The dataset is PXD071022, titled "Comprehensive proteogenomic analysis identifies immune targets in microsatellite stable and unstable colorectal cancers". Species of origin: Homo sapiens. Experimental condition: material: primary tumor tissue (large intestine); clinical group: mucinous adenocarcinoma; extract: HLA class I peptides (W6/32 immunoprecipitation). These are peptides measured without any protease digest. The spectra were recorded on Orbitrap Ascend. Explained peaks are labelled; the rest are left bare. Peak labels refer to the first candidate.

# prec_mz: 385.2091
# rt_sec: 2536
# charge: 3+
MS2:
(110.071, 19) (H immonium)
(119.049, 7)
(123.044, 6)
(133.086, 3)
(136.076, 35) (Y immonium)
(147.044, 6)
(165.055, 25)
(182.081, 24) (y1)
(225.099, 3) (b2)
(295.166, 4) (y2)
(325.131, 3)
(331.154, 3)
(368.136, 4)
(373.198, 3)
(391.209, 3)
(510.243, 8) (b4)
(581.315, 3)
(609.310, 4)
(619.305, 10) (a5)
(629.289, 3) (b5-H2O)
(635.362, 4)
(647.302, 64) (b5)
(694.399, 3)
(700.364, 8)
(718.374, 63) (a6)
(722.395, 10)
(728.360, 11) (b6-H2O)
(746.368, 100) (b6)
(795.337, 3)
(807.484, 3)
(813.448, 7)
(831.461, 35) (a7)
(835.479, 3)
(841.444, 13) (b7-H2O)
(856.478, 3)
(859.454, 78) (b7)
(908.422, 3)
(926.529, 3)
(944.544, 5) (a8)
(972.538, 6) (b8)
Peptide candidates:
  HSERHVLLY | 99%
Mods: none; Theoretical neutral mass: 1152.6040 Da; Error: +1.3 ppm; Bond coverage: 6 of 8; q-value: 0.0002; Source protein: Histone deacetylase 7 (HDAC7, Q8WUI4); Location: 581-589; Organism: Homo sapiens; Observed mass: 1152.605 Da; Residues the ladder does not order: H1-S2, E3-R4